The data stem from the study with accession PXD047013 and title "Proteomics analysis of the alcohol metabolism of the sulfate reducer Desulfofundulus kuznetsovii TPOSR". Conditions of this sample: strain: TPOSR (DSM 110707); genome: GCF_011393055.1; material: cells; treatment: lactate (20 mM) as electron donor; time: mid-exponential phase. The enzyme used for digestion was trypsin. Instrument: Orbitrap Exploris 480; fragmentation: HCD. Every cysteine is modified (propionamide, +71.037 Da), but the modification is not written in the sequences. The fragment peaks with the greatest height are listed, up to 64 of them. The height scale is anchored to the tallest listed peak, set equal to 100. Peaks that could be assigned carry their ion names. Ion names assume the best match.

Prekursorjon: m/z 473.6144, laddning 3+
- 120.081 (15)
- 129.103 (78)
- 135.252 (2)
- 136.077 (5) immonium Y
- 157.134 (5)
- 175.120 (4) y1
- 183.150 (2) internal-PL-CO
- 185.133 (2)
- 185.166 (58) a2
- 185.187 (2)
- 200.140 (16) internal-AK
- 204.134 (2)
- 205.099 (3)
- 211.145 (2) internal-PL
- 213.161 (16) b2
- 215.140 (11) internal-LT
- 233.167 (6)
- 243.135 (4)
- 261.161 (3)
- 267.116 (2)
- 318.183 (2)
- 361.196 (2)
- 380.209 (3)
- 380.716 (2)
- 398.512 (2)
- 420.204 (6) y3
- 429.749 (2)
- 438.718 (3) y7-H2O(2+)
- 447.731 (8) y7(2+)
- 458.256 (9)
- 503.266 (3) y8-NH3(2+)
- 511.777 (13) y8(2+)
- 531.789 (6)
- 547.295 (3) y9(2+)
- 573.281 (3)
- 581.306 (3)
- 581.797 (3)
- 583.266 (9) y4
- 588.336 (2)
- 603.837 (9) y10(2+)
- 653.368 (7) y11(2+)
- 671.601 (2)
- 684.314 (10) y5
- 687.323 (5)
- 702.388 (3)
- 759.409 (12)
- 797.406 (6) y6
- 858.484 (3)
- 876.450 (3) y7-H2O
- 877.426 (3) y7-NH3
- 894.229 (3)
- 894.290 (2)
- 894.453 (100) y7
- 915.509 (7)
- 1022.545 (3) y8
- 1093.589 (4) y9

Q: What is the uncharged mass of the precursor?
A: 1417.821 Da, where the mass equals 3 times (m/z − 1.00728).

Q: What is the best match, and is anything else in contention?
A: {"LVLAKPLTYMNR": "99%"}

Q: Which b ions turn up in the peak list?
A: b2.

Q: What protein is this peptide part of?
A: Peptidyl-tRNA hydrolase (pth, A0A1M6CUZ0, Desulfofundulus thermosubterraneus), residues 68 to 79.

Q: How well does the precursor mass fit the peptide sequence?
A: Calculated m/z: 473.6111; error: +6.9 ppm.

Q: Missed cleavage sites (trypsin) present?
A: Missed sites: 0.